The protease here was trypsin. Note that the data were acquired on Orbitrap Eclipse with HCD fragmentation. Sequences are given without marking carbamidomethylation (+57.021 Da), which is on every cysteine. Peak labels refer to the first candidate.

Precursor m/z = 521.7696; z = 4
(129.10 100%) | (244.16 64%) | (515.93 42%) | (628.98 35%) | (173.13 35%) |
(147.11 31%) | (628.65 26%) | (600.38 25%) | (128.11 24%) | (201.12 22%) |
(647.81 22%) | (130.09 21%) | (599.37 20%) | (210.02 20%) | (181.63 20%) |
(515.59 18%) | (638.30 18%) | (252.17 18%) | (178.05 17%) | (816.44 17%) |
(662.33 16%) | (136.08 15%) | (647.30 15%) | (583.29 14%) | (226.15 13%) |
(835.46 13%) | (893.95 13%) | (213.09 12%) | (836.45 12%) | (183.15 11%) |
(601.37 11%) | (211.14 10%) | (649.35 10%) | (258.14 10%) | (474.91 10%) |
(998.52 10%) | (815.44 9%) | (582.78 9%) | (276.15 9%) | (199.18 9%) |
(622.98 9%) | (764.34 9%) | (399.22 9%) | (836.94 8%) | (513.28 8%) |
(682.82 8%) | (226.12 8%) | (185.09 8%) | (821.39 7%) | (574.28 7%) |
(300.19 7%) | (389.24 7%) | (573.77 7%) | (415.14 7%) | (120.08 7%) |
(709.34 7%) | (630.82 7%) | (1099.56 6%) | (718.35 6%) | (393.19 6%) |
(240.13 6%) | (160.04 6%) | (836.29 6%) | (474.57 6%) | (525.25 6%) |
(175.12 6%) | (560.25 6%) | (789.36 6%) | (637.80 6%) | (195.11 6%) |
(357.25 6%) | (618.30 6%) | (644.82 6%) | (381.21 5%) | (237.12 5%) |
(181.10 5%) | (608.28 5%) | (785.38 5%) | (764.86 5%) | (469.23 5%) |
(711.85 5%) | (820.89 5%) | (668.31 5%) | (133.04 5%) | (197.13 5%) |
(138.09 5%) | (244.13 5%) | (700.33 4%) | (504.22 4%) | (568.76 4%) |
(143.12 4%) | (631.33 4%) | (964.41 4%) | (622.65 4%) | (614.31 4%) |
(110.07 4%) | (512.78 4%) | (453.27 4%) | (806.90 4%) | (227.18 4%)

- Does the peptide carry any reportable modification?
  No, none to report.

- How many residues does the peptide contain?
  Peptide length = 18 residues.

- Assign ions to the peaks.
  y1 = 147.11 | y2 = 244.16 | y3 = 357.25 | y5 = 649.35 | y7 = 835.46 | y8 = 998.52 | y9 = 1099.56 | y15²⁺ = 893.95 | y16³⁺ = 628.65 | y17³⁺ = 662.33 | b2 = 201.12 | b13²⁺ = 718.35 | y1-H2O = 129.10 | y1-NH3 = 130.09 | y2-H2O = 226.15 | a2 = 173.13 | int. PDSD = 415.14 | imm. Y = 136.08 | y16³⁺ M+1 = 628.98

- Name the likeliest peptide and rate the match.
  VTPDSDKNKTYSVEYLPK
Conf.: high
Close rivals: none in contention

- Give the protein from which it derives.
  Filamin-B (Flnb, Q80X90), residues 305 to 322.

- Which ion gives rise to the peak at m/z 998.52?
  m/z 998.52 corresponds to y8, i.e. the last 8 residues (YSVEYLPK), charge 1+.